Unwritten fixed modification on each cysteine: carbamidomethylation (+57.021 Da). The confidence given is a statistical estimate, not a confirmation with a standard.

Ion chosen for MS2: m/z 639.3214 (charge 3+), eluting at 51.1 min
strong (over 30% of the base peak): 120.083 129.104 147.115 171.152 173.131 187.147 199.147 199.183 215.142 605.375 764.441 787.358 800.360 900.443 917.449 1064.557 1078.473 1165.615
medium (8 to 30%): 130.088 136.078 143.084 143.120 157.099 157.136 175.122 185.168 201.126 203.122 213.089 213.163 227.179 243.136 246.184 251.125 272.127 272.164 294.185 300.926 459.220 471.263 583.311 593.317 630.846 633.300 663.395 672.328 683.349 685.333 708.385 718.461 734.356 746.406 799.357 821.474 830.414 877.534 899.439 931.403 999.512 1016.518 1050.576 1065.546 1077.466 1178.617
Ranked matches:
- VGDKAPDFSVLDN[Ammonia-loss]GLEEK, probability 70%
Neutral mass: 1914.942 Da
Peak annotations:
120.083: Imm-F
129.104: a2
130.088: y1-NH3
147.115: y1
157.099: b2
272.127: b3
471.263: b5
672.328: y6
683.349: b7
787.358: y7
830.414: b8
899.439: b9-H2O
900.443: y8
917.449: b9
999.512: y9
1016.518: b10

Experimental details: Conditions of this sample: material: bacterial cells; medium: meat simulation medium; time: exponential growth phase. The sample was digested using trypsin. The spectra come from Q Exactive HF-X, and fragmentation was by HCD.